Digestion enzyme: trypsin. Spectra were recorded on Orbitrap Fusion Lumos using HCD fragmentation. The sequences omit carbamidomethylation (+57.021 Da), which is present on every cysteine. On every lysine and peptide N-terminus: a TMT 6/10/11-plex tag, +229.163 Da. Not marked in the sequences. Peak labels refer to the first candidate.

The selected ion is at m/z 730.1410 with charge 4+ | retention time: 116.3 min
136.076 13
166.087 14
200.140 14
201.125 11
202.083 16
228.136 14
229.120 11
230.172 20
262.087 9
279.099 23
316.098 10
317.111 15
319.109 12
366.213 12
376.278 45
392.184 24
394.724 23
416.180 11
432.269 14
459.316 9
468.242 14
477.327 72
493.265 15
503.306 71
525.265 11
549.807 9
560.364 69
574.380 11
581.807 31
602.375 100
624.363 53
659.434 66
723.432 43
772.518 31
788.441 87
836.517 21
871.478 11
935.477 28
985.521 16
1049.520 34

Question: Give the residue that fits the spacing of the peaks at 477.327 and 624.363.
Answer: The spacing of 147.036 matches methionine (M) with oxidation, whose residue mass is 147.035.

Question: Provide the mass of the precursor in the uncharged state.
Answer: Multiplying (m/z − 1.00728) by 4 gives a neutral mass of 2916.535 Da.

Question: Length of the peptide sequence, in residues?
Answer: A total of 22 residues.

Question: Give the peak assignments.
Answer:
y1 +K	376.278
y2 +T	477.327
y3 +M(+15.99)	624.363
y4 +V	723.432
y5 +I	836.517
b2 +TT	432.269
b3 +A	503.306
b4 +V	602.375
b6 +EG	788.441
b7 +M(+15.99)	935.477
b8 +N	1049.520
y2-H2O	459.316
y3-CH4SO	560.364
y4-CH4SO	659.434
y5-CH4SO	772.518
b7-CH4SO	871.478
b8-CH4SO	985.521
a4	574.380
int(NI-CO)	200.140
int(VE-CO)	201.125
int(NS)	202.083
int(NI)	228.136
int(VE)	229.120
int(M(+15.99)N)	262.087
int(YD)	279.099
int(NSD)	317.111
int(GM(+15.99)N)	319.109
int(IYD)	392.184
int(NSDV)	416.180
imm Y	136.076
cleaved tag	230.172

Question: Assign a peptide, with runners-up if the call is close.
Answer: TTAVEGM(+15.99)NIYDLLNSDVIVM(+15.99)TK
How sure: 99%

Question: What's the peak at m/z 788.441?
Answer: m/z 788.441 represents b6, namely the first 6 residues (TTAVEG), charge 1+.

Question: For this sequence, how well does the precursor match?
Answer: Since the calculated m/z is 730.1380, the error works out to +4.1 ppm.